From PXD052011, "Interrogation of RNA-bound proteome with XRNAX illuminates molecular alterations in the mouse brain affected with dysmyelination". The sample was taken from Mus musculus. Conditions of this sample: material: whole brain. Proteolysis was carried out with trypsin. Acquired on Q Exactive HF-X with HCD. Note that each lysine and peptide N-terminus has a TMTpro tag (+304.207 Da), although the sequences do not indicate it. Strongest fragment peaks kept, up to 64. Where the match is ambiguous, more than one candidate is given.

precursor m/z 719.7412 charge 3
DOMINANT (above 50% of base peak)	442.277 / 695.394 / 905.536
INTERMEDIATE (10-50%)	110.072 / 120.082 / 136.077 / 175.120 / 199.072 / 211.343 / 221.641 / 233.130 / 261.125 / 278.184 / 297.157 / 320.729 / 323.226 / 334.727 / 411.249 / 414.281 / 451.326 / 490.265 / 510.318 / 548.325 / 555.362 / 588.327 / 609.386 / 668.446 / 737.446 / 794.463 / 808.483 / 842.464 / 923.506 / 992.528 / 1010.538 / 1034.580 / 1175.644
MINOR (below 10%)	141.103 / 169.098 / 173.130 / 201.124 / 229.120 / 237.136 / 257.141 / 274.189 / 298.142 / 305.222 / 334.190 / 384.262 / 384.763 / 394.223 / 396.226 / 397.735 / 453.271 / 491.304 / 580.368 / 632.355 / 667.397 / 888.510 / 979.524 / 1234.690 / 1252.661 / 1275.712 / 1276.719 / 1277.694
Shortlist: {"WGFVESLEPAQVVHVR": "very strong"}
Modifications: only the fixed ones; Monoisotopic mass: 2156.1703 Da; Precursor error: +14.6 ppm; Matched intensity: 56%; Precursor neutral mass: 2156.202 Da; Residues whose order the peaks leave open: W1-F3
Fragment assignments: 110.07 is H immonium, 120.08 is F immonium, 141.10 is int. PA-CO, 169.10 is int. PA, 173.13 is int. SL-CO, 175.12 is y1, 201.12 is int. SL, 229.12 is int. VE, 237.14 is int. VH, 274.19 is y2, 297.16 is int. PAQ, 298.14 is int. EPA, 394.22 is y3-NH3, 396.23 is int. PAQV, 411.25 is y3, 453.27 is y8++, 510.32 is y4, 609.39 is y5, 632.36 is int. PAQVVH, 667.40 is a3, 695.39 is b3, 737.45 is y6, 794.46 is b4, 808.48 is y7, 888.51 is y8-NH3, 905.54 is y8, 923.51 is b5, 992.53 is b6-H2O, 1010.54 is b6, 1034.58 is y9, 1234.69 is y11, 1252.66 is b8